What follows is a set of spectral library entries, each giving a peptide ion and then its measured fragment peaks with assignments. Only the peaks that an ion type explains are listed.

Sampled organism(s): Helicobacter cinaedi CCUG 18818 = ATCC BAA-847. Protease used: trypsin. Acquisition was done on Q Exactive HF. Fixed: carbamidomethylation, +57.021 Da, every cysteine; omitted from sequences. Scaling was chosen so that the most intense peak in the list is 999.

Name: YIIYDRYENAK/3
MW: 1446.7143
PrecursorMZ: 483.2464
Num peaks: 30
129.102 352 y1-H2O
130.087 168 y1-NH3
136.076 999 immonium Y
147.113 172 y1
199.181 77 int II-CO
200.139 32 y2-H2O
201.124 20 y2-NH3
218.150 81 y2
227.176 21 int II
249.160 547 a2
277.155 84 b2
315.168 17 y3-NH3
332.194 36 y3
390.701 45 y6^2
448.214 29 y7^2
521.238 20 y8-NH3^2
529.749 145 y8^2
548.284 21 int IYDR
577.778 38 y9-NH3^2
586.291 297 y9^2
624.302 19 y5
642.834 39 y10^2
763.374 19 y6-NH3
780.400 38 y6
878.404 38 y7-NH3
895.430 70 y7
1040.488 15 y8-H2O
1041.465 74 y8-NH3
1058.492 143 y8
1171.575 15 y9
Chance of being right: 99%

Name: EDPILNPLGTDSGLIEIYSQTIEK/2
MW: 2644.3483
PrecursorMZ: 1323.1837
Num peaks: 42
147.113 85 y1
183.149 999 int PI-CO
211.144 768 int PI
212.102 73 int NP
228.135 139 int LN
245.077 253 b2
258.145 116 y2-H2O
276.155 153 y2
324.119 448 b3-H2O
324.228 455 int PIL
325.187 167 int LNP
326.170 185 int DPI
342.129 652 b3
369.212 72 int PLGT
389.237 121 y3
427.219 342 a4
437.204 552 b4-H2O
438.271 625 int PILN
455.216 641 b4
484.240 165 int PLGTD
490.288 244 y4
550.288 155 b5-H2O
568.297 705 b5
618.352 119 y5
664.325 79 b6-H2O
665.316 258 b6-NH3
682.340 522 b6
705.378 472 y6
868.439 633 y7
973.505 96 y18-H2O^2
981.527 345 y8
982.519 395 y18^2
1092.560 65 y9-H2O
1110.567 522 y9
1223.646 303 y10
1393.761 152 y12
1480.783 242 y13
1595.803 161 y14
1696.852 118 y15
1753.885 328 y16
1964.034 415 y18
2078.045 72 y19
Chance of being right: 99%